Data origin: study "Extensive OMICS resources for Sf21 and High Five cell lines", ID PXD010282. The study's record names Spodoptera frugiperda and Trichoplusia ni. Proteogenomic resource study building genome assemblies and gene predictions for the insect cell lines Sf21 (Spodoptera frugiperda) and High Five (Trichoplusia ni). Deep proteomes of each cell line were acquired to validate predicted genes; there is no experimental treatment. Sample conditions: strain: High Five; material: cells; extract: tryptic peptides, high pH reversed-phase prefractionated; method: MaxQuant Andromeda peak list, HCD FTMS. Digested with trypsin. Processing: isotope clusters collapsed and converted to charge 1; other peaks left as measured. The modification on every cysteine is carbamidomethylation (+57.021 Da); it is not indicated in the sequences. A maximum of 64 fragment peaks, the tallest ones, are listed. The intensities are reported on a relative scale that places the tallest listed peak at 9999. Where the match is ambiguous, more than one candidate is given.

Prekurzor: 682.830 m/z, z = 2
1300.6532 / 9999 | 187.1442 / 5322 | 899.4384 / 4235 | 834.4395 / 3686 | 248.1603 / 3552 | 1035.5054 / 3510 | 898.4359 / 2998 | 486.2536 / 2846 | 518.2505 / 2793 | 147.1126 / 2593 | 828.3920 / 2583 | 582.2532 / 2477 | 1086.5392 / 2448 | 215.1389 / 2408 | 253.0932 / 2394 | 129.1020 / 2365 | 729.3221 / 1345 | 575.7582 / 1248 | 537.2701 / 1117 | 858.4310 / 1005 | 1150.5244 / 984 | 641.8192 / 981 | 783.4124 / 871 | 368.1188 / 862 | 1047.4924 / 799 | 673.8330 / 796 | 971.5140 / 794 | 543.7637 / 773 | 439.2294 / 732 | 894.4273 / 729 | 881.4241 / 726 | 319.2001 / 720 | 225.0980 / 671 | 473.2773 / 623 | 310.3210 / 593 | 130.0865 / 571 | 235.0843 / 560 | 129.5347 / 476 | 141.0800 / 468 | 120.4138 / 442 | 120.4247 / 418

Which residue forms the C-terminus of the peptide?
K, lysine.

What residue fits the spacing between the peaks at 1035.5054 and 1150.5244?
That is a gap of 115.0190, so it matches aspartate (D) (residue mass 115.0269).

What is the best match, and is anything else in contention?
TLDHDFVAM(ox)ATK
Match confidence: 99%

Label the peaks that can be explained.
y(1) +K 147.11
y(2) +T 248.16
y(3) +A 319.20
y(5) +AM(ox) 537.27
y(7) +FV 783.41
y(8) +D 898.44
y(9) +H 1035.51
y(9)^2+ 518.25
y(10) +D 1150.52
y(10)^2+ 575.76
b(2) +TL 215.14
b(5) +DHD 582.25
b(6) +F 729.32
b(7) +V 828.39
b(8) +A 899.44
y(1)-H2O 129.10
y(1)-NH3 130.09
y(8)-CH4SO 834.44
y(9)-CH4SO^2+ 486.25
y(10)-CH4SO^2+ 543.76
b(8)-H2O 881.42
a(2) 187.14
parent-H2O^2+ 673.83
int DH-CO 225.10
int DH 253.09
int DHD 368.12

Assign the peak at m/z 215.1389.
The ion b(2) gives the peak at m/z 215.1389; it corresponds to the first 2 residues (TL), charge 1+.

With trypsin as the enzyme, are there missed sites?
The peptide contains none.

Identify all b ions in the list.
b2, b5, b6, b7 and b8.

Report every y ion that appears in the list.
y1, y2, y3, y5, y7, y8, y9 and y10.